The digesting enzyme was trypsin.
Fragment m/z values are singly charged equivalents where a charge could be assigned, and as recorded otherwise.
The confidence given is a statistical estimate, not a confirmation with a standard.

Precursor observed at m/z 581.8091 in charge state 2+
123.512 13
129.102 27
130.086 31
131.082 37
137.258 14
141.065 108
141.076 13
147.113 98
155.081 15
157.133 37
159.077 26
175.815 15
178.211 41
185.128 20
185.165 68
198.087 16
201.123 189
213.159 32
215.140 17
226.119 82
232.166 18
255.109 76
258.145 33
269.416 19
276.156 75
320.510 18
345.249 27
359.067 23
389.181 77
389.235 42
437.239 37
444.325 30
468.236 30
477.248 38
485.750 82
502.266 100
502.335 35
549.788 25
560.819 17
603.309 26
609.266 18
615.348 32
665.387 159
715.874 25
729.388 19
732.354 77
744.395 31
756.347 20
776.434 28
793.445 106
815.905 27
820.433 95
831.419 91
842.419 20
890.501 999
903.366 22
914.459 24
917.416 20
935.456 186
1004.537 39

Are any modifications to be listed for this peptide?
Nope.

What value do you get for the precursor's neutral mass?
Applying (m/z − 1.00728) × 2 yields 1161.604 Da.

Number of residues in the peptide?
10 amino acid residues.

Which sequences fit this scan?
GTNPQYLIEK (prob. 99%)

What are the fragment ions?
m/z 147.11: y1+
m/z 276.16: y2+
m/z 389.24: y3+
m/z 665.39: y5+
m/z 793.45: y6+
m/z 890.50: y7+
m/z 1004.54: y8+
m/z 159.08: b2+
m/z 129.10: y1-H2O+
m/z 130.09: y1-NH3+
m/z 258.15: y2-H2O+
m/z 437.24: y7-NH3++
m/z 141.07: b2-H2O+
m/z 255.11: b3-H2O+
m/z 131.08: a2+
m/z 226.12: PQ internal
m/z 389.18: PQY internal
m/z 502.27: PQYL internal
m/z 615.35: PQYLI internal
m/z 744.40: PQYLIE internal

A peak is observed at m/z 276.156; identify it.
m/z 276.156 represents y2+, namely the last 2 residues (EK), charge 1+.

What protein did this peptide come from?
Pre-mRNA-splicing factor 38 (LOC118279365, A0A9R0DIF7, Spodoptera frugiperda), residues 14 to 23 (other genes whose proteins hold it: 1).

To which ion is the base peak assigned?
The signal at m/z 890.501 is annotated y7+: the last 7 residues (PQYLIEK), charge 1+.